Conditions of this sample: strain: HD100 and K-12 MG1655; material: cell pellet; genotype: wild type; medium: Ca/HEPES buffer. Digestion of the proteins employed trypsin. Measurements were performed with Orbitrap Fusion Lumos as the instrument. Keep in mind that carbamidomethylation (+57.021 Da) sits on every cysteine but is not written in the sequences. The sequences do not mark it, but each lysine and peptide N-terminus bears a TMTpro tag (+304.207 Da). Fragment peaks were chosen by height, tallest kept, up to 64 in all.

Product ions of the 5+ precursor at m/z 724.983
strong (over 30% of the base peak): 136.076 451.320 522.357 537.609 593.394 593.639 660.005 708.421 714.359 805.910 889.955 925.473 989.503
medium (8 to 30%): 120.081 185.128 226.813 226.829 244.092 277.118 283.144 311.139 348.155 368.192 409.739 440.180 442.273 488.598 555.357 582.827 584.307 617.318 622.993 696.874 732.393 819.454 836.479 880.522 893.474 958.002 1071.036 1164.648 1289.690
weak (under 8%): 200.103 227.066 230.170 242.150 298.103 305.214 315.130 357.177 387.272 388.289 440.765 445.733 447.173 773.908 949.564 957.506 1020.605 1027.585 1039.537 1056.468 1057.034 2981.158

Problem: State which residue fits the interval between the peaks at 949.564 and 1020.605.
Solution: Between the peaks lies a gap of 71.041, matching alanine (A), for which the residue mass is 71.037.

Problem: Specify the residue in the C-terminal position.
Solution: Lysine [K].

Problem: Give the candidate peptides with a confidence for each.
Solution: HLPLDFHPMAM[Oxidation]PAAQYFEAIALQDAAK
Confidence: high, 99%

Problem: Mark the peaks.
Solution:
imm(F)	120.081
imm(Y)	136.076
int(AI)	185.128
int(AQ)	200.103
int(LQ)	242.150
int(QD)	244.092
int(FE)	277.118
int(YF-CO)	283.144
whole tag	305.214
int(YF)	311.139
int(QDA)	315.130
int(FEA)	348.155
int(LQD)	357.177
int(PAAQ)	368.192
y5-H2O++	409.739
int(YFE)	440.180
b5++	440.765
b1	442.273
int(PMAM[Oxidation])	447.173
y1	451.320
b10+++	488.598
y2	522.357
b11+++	537.609
b2	555.357
b7++	582.827
y3	593.394
b13+++	593.639
b14+++	617.318
b15+++	660.005
b9++	696.874
y4	708.421
b16+++	714.359
b10++	732.393
b11++	805.910
y5-NH3	819.454
y5	836.479
b5	880.522
b13++	889.955
b14++	925.473
y6	949.564
b15++	989.503
y7	1020.605
b6	1027.585
b16++	1071.036
b7	1164.648

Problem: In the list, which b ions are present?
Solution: b1, b2, b5, b6, b7, b9, b10, b11, b13, b14, b15 and b16.

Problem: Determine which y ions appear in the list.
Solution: y1, y2, y3, y4, y5, y6 and y7.

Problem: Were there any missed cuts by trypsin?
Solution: No site was missed.

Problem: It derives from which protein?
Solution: Disulfide interchange protein (Bd0789, Q6MPQ8), residues 138 to 164.